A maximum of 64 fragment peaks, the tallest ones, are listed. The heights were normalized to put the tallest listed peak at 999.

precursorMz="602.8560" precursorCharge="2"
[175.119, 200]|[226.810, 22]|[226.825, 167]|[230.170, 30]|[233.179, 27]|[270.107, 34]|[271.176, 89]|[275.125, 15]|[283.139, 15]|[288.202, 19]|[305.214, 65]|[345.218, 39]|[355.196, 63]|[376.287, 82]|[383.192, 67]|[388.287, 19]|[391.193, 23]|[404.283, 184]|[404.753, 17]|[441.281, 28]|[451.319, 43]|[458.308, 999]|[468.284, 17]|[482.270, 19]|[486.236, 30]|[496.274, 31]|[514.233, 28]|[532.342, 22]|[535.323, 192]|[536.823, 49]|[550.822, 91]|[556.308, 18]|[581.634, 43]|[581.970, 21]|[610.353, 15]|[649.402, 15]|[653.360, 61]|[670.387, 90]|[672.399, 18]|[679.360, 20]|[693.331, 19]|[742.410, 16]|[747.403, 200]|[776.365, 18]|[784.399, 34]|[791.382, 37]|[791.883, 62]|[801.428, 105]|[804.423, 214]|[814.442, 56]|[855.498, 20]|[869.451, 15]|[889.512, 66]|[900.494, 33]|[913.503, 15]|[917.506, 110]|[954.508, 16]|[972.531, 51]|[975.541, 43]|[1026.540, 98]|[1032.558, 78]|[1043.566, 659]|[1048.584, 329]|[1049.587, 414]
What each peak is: 175.119 (y(1)+), 270.107 (int. PDG), 271.176 (y(2)-NH3+), 288.202 (y(2)+), 305.214 (intact tag), 376.287 (a(1)+), 383.192 (int. PDGI), 404.283 (b(1)+), 441.281 (y(4)-NH3+), 458.308 (y(4)+), 496.274 (int. PDGII), 535.323 (b(2)+), 556.308 (y(5)-NH3+), 653.360 (y(6)-NH3+), 670.387 (y(6)+), 747.403 (b(4)+), 784.399 (y(7)-NH3+), 801.428 (y(7)+), 804.423 (b(5)+), 889.512 (a(6)+), 917.506 (b(6)+)
Putative peptide: [TMTpro]-VMPDGIIR
Match confidence: 99%
Modifications: a TMTpro tag on the N-terminus
Molecular formula: C47[13C]7H94N12[15N]2O14S
Calculated mass: 1203.6970 Da
Precursor error: +0.4 ppm
Share of listed intensity explained: 50%
Bond coverage: 6 of 7
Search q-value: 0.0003
Protein match: Uncharacterized protein (Bd0214, Q6MR82)
Species: Bdellovibrio bacteriovorus
Observed mass: 1203.697 Da
Order taken from the database: P3-D4

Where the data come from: Taxonomy: Bdellovibrio bacteriovorus HD100. Recorded for this sample: strain: HD100 and K-12 MG1655; material: cell pellet; genotype: wild type; medium: Ca/HEPES buffer. The proteins had been digested by trypsin. Instrument: Orbitrap Fusion Lumos.